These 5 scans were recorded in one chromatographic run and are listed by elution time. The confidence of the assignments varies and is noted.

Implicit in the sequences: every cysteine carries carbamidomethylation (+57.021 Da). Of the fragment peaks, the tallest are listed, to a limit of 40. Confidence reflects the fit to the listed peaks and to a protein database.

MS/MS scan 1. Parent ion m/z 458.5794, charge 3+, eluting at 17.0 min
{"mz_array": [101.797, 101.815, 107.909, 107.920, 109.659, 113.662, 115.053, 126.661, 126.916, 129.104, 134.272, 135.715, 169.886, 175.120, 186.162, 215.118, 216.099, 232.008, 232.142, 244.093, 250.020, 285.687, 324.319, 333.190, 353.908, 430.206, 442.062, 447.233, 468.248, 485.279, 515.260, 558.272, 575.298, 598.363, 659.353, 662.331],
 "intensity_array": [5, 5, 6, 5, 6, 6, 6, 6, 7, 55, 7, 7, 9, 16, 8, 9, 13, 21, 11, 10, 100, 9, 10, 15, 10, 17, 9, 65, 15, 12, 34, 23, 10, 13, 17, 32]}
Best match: LKENLNSQNTGR - confident
Assignments:
m/z 447.233: y4
m/z 662.331: y6
m/z 558.272: y5-NH3
m/z 430.206: y4-NH3
m/z 175.120: y1
m/z 333.190: y3
m/z 468.248: b4-NH3
m/z 598.363: b5
m/z 485.279: b4
m/z 232.142: y2
m/z 575.298: y5
m/z 215.118: y2-NH3

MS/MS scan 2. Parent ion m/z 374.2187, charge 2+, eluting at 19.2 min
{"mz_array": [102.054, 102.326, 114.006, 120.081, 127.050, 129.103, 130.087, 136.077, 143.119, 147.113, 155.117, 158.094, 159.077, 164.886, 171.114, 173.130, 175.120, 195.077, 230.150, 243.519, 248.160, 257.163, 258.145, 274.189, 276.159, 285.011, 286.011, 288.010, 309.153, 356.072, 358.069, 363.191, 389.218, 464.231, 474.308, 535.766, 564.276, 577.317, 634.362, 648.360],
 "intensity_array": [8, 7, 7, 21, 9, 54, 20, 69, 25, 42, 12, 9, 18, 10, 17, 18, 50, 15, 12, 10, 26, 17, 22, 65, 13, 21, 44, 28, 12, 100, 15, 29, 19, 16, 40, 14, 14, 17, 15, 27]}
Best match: VALTSEK - probable
Assignments:
m/z 129.103: y1-H2O
m/z 147.113: y1
m/z 363.191: y3
m/z 648.360: y6
m/z 143.119: a2
m/z 258.145: y2-H2O
m/z 130.087: y1-NH3
m/z 577.317: y5
m/z 171.114: b2
m/z 464.231: y4
m/z 276.159: y2
m/z 102.054: imm. E

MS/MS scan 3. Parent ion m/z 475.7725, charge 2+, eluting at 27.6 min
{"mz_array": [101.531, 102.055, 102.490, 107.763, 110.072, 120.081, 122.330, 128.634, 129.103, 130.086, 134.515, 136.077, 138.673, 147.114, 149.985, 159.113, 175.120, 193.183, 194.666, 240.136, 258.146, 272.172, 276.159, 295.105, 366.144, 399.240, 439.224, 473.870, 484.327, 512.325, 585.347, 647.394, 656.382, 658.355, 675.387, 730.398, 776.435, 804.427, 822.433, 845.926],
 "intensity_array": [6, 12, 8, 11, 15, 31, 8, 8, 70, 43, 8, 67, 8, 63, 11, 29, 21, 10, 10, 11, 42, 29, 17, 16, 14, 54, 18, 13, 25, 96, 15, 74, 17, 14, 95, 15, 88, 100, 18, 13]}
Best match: RLEIYEK - possible
Assignments:
m/z 804.427: b6
m/z 512.325: b4
m/z 675.387: b5
m/z 776.435: y6-H2O
m/z 647.394: a5
m/z 129.103: y1-H2O
m/z 136.077: imm. Y
m/z 147.114: y1
m/z 399.240: b3
m/z 130.086: y1-NH3
m/z 258.146: y2-H2O
m/z 484.327: a4
m/z 439.224: y3
m/z 276.159: y2
m/z 102.055: imm. E

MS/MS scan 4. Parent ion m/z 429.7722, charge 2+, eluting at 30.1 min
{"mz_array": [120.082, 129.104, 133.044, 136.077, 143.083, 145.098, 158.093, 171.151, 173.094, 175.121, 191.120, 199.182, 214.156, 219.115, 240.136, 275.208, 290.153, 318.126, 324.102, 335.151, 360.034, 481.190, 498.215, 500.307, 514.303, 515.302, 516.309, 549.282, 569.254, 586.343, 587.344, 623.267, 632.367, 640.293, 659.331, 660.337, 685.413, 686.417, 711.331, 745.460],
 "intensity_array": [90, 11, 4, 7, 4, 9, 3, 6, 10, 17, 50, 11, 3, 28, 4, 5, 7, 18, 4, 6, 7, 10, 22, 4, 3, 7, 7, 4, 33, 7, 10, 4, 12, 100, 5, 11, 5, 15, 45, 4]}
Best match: LIDLEKK - possible / LLDELKK - unlikely
Assignments, taking the likeliest candidate:
m/z 632.367: y5
m/z 199.182: a2
m/z 129.104: y1-H2O
m/z 275.208: y2
m/z 500.307: y4-NH3
m/z 745.460: y6

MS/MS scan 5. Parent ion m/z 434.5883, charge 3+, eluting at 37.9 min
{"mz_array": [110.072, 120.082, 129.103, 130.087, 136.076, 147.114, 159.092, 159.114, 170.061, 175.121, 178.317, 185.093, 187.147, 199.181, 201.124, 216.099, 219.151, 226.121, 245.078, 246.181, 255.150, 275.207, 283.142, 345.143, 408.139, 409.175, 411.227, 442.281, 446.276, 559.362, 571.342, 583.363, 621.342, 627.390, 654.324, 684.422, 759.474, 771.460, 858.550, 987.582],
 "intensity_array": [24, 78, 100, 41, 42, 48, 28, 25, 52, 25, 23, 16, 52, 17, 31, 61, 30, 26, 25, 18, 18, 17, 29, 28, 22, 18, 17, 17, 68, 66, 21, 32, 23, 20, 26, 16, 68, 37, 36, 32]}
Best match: VSQEVSILGNKK - confident
Assignments:
m/z 129.103: y1-H2O
m/z 446.276: y4
m/z 759.474: y7
m/z 559.362: y5
m/z 147.114: y1
m/z 130.087: y1-NH3
m/z 858.550: y8
m/z 987.582: y9
m/z 345.143: internal-SQE
m/z 159.114: a2
m/z 275.207: y2

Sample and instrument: Digestion enzyme: trypsin. The spectra come from Orbitrap Fusion Lumos, and fragmentation was by HCD.